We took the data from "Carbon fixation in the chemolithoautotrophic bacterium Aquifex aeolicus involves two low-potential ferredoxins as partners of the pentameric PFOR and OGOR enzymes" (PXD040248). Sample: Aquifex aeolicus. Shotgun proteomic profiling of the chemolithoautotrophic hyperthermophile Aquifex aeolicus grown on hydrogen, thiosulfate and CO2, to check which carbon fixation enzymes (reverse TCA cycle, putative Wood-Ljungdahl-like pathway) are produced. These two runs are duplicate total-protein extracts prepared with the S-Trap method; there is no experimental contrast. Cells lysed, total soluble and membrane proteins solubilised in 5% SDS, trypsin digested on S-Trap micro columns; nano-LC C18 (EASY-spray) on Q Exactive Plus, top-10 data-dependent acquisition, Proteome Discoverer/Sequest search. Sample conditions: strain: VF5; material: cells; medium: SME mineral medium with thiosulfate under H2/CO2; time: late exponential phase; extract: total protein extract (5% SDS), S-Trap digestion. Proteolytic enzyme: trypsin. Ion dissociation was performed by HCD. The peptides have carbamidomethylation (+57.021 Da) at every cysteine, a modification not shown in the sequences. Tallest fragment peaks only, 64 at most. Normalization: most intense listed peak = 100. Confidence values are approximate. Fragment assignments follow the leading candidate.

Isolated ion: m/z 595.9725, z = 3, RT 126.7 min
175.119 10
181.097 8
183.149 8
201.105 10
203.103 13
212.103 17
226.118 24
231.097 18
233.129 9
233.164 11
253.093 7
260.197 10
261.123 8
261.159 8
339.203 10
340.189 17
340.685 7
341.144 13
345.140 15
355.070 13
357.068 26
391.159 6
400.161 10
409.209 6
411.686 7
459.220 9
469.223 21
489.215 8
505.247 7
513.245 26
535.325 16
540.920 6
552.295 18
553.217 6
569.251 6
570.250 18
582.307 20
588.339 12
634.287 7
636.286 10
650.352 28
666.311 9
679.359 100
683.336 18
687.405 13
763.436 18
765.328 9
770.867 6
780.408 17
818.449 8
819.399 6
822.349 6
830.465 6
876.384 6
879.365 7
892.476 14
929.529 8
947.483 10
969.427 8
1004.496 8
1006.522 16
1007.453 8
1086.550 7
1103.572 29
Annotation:
* 260.197 = y2 +LK
* 535.325 = y4 +FQ
* 650.352 = y5 +D
* 763.436 = y6 +L
* 892.476 = y7 +E
* 1006.522 = y8 +N
* 1103.572 = y9 +P
* 552.295 = y9++
* 231.097 = b2 +TE
* 345.140 = b3 +N
* 570.250 = b5 +PQ
* 683.336 = b6 +L
* 1086.550 = y9-NH3
* 666.311 = b6-NH3
* 203.103 = a2
* 339.203 = int PQL
* 341.144 = int ENP
* 391.159 = int DFQ
ID: TENPQLPNELDFQLK
Estimated confidence: 0.99
Modified residues: none
Molecular formula: C79H124N20O27
Calculated mass: 1784.8945 Da
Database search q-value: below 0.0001
Residues the ladder does not order: T1-E2, P4-Q5, F12-Q13, L14-K15
Another precursor seems to contribute: HDFIPTEEMVEQAIK [z=3] - b2 253.093, b3 400.161, b4 513.245, y5 588.339, y6 687.405, y7 818.449, y8 947.483, b8 969.427